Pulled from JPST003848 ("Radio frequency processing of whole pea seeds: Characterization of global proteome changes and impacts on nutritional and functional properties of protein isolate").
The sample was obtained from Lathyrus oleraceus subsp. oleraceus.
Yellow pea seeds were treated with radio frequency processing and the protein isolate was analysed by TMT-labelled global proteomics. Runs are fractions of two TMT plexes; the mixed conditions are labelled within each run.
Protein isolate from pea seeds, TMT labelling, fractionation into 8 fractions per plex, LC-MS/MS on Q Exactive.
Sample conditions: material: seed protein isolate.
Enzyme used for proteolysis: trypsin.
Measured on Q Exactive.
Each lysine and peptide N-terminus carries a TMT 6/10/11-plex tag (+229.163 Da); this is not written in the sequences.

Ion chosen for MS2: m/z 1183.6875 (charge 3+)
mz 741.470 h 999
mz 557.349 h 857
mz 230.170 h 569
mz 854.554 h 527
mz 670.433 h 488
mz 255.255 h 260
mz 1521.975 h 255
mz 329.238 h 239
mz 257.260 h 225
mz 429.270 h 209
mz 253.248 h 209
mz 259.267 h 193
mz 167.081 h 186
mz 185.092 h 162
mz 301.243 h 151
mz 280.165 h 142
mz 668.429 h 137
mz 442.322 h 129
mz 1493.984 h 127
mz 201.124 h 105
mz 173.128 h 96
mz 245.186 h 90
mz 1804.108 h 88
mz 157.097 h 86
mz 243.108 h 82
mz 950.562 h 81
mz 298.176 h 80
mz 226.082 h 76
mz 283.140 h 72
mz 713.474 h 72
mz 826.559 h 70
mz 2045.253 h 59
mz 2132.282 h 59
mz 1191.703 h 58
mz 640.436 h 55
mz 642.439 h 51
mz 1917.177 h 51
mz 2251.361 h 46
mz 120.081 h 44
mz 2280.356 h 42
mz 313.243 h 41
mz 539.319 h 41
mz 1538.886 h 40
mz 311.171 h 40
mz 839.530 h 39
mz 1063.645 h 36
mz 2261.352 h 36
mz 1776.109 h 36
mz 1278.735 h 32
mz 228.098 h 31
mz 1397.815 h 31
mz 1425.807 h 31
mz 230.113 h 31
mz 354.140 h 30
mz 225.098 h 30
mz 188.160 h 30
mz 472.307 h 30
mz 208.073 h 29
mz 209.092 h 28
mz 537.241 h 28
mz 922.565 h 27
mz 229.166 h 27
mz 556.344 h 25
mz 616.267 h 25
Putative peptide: VLDLAIPVNKPGQLQSFLLSGTQNQPSLL, probability 90%
Mods: only the fixed ones
Formula: C156[13C]8H272N38[15N]2O46
Explained intensity: 78%
Specificity: one end was not made by the enzyme
Order taken from the database: P7-K10, P11-Q13, F17-Q25, P26-S27
Identified fragments: {"120.081": "imm F", "157.097": "internal-PS-CO", "167.081": "internal-PS-H2O", "173.128": "internal-LS-CO", "185.092": "internal-PS", "201.124": "internal-LS", "230.113": "internal-TQ", "230.170": "whole tag", "243.108": "internal-QN", "245.186": "y2", "280.165": "internal-PSL-H2O", "283.140": "internal-PGQ", "298.176": "internal-PSL", "301.243": "a1", "311.171": "internal-PVN", "329.238": "b1", "429.270": "y4", "442.322": "b2", "472.307": "internal-NK", "539.319": "y5-H2O", "557.349": "b3", "642.439": "a4", "668.429": "internal-PVNK", "670.433": "b4", "713.474": "a5", "741.470": "b5", "826.559": "a6", "854.554": "b6", "1493.984": "a10", "1521.975": "b10", "1776.109": "a13", "1804.108": "b13", "1917.177": "b14", "2045.253": "b15", "2132.282": "b16", "2261.352": "b17-H2O"}